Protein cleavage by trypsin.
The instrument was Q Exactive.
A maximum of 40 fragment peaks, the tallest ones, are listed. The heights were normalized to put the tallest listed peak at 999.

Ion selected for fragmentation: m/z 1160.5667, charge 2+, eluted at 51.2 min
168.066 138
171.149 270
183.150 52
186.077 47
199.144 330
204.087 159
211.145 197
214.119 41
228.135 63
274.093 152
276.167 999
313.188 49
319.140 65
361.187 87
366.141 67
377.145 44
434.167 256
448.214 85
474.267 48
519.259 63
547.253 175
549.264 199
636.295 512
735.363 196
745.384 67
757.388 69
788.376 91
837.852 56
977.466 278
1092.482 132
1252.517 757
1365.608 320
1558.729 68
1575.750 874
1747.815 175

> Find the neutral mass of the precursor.
2319.119 Da; that is (m/z − 1.00728) times 2.

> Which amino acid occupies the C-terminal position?
R, arginine.

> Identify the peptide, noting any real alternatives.
1. VVIGGFGDPLIC[+57.0215]DNQVSTGDTR (99%)

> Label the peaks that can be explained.
a2 at 171.149, PL-CO internal at 183.150, b2 at 199.144, PL internal at 211.145, QV internal at 228.135, y2 at 276.167, GGFG internal at 319.140, GFGD internal at 377.145, y4 at 448.214, y5 at 549.264, y6 at 636.295, y7 at 735.363, b8 at 745.384, y14(2+) at 788.376, y9 at 977.466, y10 at 1092.482, y11 at 1252.517, y12 at 1365.608, y14-NH3 at 1558.729, y14 at 1575.750, y16 at 1747.815

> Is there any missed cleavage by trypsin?
No site was missed.

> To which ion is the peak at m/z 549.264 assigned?
At m/z 549.264: y5, corresponding to the last 5 residues (TGDTR), charge 1+.